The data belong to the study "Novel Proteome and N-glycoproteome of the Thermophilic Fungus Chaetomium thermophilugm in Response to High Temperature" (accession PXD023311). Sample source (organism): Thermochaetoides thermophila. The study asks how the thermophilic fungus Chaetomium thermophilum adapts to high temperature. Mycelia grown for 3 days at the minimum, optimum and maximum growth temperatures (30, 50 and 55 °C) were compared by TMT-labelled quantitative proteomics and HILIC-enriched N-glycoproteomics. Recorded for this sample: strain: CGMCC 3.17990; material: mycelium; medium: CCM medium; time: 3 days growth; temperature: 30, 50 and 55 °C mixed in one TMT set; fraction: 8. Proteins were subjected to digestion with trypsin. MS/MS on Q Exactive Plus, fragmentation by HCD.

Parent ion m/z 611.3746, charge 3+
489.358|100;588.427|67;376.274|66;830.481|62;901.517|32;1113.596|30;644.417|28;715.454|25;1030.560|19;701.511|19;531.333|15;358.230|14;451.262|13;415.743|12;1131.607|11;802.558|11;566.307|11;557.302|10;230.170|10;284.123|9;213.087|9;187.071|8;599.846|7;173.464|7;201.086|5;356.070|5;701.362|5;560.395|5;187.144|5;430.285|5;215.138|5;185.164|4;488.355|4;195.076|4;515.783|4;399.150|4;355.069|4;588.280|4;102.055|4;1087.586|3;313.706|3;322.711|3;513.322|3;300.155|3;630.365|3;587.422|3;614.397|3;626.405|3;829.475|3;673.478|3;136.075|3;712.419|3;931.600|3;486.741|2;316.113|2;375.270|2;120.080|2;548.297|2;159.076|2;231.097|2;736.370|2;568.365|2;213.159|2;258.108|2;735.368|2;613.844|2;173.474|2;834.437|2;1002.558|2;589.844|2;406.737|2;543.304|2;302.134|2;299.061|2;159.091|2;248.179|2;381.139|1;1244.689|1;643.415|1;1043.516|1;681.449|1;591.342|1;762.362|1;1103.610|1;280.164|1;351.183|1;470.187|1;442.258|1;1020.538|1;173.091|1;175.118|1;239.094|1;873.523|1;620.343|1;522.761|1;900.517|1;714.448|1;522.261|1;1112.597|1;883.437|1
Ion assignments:
489.358: y2
588.427: y3
376.274: y1
830.481: b6
901.517: b7
1113.596: b9-18
644.417: b4
715.454: b5
1030.560: b8
701.511: y4
531.333: b3
1131.607: b9
802.558: y5
230.170: cleaved tag
284.123: AET-18 internal
213.087: ET-18 internal
187.071: AD internal
201.086: AE internal
187.144: LT-28 internal
430.285: b2
215.138: LT internal
185.164: LV-28 internal
102.055: immonium E
513.322: b3-18
300.155: LAD internal
626.405: b4-18
931.600: y6
316.113: DAE internal
159.076: AD-28 internal
231.097: ET internal
213.159: LV internal
258.108: ADA internal
1002.558: a8
302.134: AET internal
1244.689: b10
1103.610: a9
173.091: AE-28 internal
873.523: a7
Peptide matches: {"[TMT6plex]-SLTLADAETLVLK[TMT6plex]": "99%"}
PTMs: a TMT 6/10/11-plex tag on the N-terminus and a TMT 6/10/11-plex tag on K13
Elemental formula: C77[13C]8H148N16[15N]2O25
Precursor mass error: -2.9 ppm
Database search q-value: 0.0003
Organism: Chaetomium thermophilum
Precursor neutral mass: 1831.102 Da